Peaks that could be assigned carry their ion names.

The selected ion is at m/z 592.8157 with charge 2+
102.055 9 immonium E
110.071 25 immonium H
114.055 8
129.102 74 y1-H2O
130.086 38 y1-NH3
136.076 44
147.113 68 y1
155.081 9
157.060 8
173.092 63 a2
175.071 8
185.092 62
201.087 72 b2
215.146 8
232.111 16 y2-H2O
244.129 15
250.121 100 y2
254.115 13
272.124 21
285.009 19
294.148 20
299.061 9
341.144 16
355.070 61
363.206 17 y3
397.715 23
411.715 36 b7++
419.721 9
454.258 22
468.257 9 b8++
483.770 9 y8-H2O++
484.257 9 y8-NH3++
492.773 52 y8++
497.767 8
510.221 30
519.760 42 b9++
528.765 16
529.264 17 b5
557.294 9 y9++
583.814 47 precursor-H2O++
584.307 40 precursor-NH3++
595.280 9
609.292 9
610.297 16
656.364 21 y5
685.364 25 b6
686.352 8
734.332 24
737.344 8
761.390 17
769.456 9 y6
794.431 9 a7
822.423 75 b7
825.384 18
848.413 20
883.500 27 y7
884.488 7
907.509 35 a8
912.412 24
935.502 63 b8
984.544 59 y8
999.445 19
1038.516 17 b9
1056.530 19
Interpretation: AETNLRHICK
Assignment confidence: near certain
Intensity explained: 64%; Backbone bonds with an ion: 9 of 9; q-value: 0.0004

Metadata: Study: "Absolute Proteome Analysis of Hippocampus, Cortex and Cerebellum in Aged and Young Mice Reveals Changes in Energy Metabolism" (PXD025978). Sample from Mus musculus. Sample details: strain: C57BL/10J; extract: SDS lysate, MED FASP LysC and trypsin digest. The digesting enzyme was trypsin. The fragmentation method was HCD, and the measurements were made on Q Exactive HF.